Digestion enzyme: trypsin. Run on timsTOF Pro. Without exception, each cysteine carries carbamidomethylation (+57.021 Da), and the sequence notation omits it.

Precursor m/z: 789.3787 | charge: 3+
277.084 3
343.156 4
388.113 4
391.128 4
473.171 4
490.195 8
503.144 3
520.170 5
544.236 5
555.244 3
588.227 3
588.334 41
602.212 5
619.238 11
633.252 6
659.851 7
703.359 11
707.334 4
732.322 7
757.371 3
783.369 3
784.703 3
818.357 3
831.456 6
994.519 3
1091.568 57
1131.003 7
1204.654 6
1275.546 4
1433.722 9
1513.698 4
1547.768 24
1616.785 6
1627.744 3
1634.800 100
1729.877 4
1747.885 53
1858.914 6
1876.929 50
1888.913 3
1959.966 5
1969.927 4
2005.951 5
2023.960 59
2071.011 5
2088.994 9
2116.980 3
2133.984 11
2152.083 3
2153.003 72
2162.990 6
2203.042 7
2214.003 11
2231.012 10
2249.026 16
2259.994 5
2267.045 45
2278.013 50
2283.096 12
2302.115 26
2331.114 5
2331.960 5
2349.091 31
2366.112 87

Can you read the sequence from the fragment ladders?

For precursor m/z 789.3787 and charge 3+: neutral mass 2365.114 Da.

The y series is read from the C-terminus and starts from water plus a proton (19.018):
y? 588.334: +569.316 = a stretch that the mass alone does not identify
y? 703.359: +115.025 = D
y? 831.456: +128.097 = K
y? 994.519: +163.063 = Y
y? 1091.568: +97.049 = P
y? 1204.654: +113.086 = L/I
y? 1433.722: +229.068 = a gap, perhaps D + N
y? 1547.768: +114.046 = N
y? 1634.800: +87.032 = S
y? 1747.885: +113.085 = L/I
y? 1876.929: +129.044 = E
y? 2023.960: +147.031 = M(+15.99)
y? 2153.003: +129.043 = E
y? 2267.045: +114.042 = N
From the last y ion to the intact peptide (MH+): 99.08 = V

Take a proton (1.007) as the start and read the b series from the N-terminus:
b? 490.195: +489.188 = a stretch that the mass alone does not identify
b? 619.238: +129.043 = E
b? 732.322: +113.084 = L/I
b? 1275.546: +543.224 = a stretch that the mass alone does not identify

Putting the steps together: VNEM(ox)ELSN[229.068 Da]LPYKD[569.316 Da]. This is not a full sequence. Leu and Ile weigh the same, so both are written L.

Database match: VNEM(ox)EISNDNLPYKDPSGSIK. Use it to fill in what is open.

Gap 229.068 -> DN (229.070)
Gap 569.316 -> PSGSIK (569.317)
The whole peptide comes to 2365.111 Da, against 2365.114 measured.

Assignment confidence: almost certain, 99%
Annotation: 588.334 -> y6, 703.359 -> y7, 831.456 -> y8, 994.519 -> y9, 1091.568 -> y10, 1204.654 -> y11, 659.851 -> y12^2, 1433.722 -> y13, 1547.768 -> y14, 1634.800 -> y15, 1747.885 -> y16, 1876.929 -> y17, 2023.960 -> y18, 2153.003 -> y19, 2267.045 -> y20, 490.195 -> b4, 619.238 -> b5, 732.322 -> b6, 1275.546 -> b11, 1616.785 -> y15-H2O, 1729.877 -> y16-H2O, 1858.914 -> y17-H2O, 1959.966 -> y18-CH4SO, 2005.951 -> y18-H2O, 2088.994 -> y19-CH4SO, 2203.042 -> y20-CH4SO, 2249.026 -> y20-H2O, 473.171 -> b4-NH3, 555.244 -> b5-CH4SO, 602.212 -> b5-NH3, 783.369 -> p-H2O^3, 2366.112 -> p, 277.084 -> int(EM(ox)), 391.128 -> int(NEM(ox)), 520.170 -> int(NEM(ox)E)